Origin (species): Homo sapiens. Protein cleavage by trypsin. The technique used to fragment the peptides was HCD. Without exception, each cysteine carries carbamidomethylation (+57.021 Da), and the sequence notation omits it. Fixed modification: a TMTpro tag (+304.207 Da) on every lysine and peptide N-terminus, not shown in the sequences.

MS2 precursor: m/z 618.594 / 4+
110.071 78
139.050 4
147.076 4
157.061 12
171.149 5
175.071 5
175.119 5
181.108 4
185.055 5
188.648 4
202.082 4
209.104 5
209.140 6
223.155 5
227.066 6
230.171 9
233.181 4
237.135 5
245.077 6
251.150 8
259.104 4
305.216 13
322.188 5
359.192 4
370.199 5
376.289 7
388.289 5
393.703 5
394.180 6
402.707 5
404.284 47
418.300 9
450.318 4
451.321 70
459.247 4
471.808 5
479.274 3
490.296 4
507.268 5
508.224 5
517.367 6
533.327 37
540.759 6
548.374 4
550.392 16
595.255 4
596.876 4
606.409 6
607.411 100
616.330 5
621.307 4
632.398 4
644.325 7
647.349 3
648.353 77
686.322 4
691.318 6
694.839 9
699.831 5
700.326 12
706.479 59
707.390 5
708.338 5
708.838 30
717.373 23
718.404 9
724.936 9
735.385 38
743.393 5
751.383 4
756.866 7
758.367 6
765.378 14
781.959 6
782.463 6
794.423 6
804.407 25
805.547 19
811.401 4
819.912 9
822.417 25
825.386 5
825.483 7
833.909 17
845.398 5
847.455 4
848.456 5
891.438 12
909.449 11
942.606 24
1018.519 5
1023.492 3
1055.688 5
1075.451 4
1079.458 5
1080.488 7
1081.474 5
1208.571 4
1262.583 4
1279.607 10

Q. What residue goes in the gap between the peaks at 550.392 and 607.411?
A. The spacing comes out at 57.019. That corresponds to glycine (G), residue mass 57.021.

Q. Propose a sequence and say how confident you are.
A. VEDSSSNGQAHIHVVGVK
Certainty: confident

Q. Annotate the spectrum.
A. y1 = 451.321 | y2 = 550.392 | y3 = 607.411 | y4 = 706.479 | y5 = 805.547 | y6 = 942.606 | y6++ = 471.808 | y7 = 1055.688 | y8++ = 596.876 | y9++ = 632.398 | y11++ = 724.936 | y12++ = 781.959 | b1 = 404.284 | b2 = 533.327 | b3 = 648.353 | b4 = 735.385 | b5 = 822.417 | b6 = 909.449 | b7 = 1023.492 | b9 = 1208.571 | b10 = 1279.607 | b11++ = 708.838 | b12++ = 765.378 | b13++ = 833.909 | b4-H2O = 717.373 | b5-H2O = 804.407 | b6-H2O = 891.438 | b10-NH3 = 1262.583 | b11-H2O++ = 699.831 | b11-NH3++ = 700.326 | b12-NH3++ = 756.866 | a1 = 376.289 | a4 = 707.390 | a5 = 794.423 | internal SS-CO = 147.076 | internal SS-H2O = 157.061 | internal SS = 175.071 | internal AH-CO = 181.108 | internal SN = 202.082 | internal AH = 209.104 | internal HV-CO = 209.140 | internal HI-CO = 223.155 | internal ED-H2O = 227.066 | internal HV = 237.135 | internal ED = 245.077 | internal HI = 251.150 | internal SNG = 259.104 | internal AHI = 322.188 | internal AHIH = 459.247 | imm(H) = 110.071 | whole tag = 305.216 | y12++ iso1 = 782.463

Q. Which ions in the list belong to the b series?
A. b1, b2, b3, b4, b5, b6, b7, b9, b10, b11, b12 and b13.

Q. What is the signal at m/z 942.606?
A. Ion: y6. m/z: 942.606. Corresponds to the last 6 residues (HVVGVK), charge 1+.

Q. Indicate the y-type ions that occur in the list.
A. y1, y2, y3, y4, y5, y6, y7, y8, y9, y11 and y12.

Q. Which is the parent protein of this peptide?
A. AT-rich interactive domain-containing protein 2 (ARID2, Q68CP9), residues 583 to 600.